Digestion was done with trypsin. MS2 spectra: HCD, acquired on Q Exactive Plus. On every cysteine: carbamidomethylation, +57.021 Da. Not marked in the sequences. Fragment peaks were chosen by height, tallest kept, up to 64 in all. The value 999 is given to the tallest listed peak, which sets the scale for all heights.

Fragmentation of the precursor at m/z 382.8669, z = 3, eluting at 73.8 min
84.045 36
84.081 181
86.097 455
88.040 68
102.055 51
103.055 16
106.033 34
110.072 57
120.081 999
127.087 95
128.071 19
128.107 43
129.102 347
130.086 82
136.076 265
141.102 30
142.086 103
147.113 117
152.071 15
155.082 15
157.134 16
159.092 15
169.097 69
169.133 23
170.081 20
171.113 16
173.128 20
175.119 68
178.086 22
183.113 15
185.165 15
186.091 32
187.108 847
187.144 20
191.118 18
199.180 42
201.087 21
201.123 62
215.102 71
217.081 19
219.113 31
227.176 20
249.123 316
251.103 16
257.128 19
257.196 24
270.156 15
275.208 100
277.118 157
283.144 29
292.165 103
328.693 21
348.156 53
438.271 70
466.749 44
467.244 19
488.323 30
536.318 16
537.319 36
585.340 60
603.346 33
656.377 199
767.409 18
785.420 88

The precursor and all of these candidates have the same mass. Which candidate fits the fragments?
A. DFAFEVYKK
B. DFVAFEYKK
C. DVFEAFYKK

Select C (DVFEAFYKK). Per candidate, the matched b and y ions number 3 for A, 4 for B and 9 for C.

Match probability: 99%
Annotation: 120.081 (imm. F), 187.108 (a2), 129.102 (y1-H2O), 249.123 (internal FE-CO), 136.076 (imm. Y), 656.377 (y5), 84.081 (imm. K-NH3), 277.118 (internal FE), 147.113 (y1), 292.165 (internal YK), 275.208 (y2), 785.420 (y6), 130.086 (y1-NH3), 215.102 (b2), 438.271 (y3), 88.040 (a1), 585.340 (y4), 348.156 (internal FEA), 102.055 (imm. E), 466.749 (y7(2+)), 84.045 (imm. E-H2O), 219.113 (internal AF), 257.196 (y2-H2O), 328.693 (y5(2+)), 201.087 (internal EA), 767.409 (y6-H2O), 191.118 (internal AF-CO)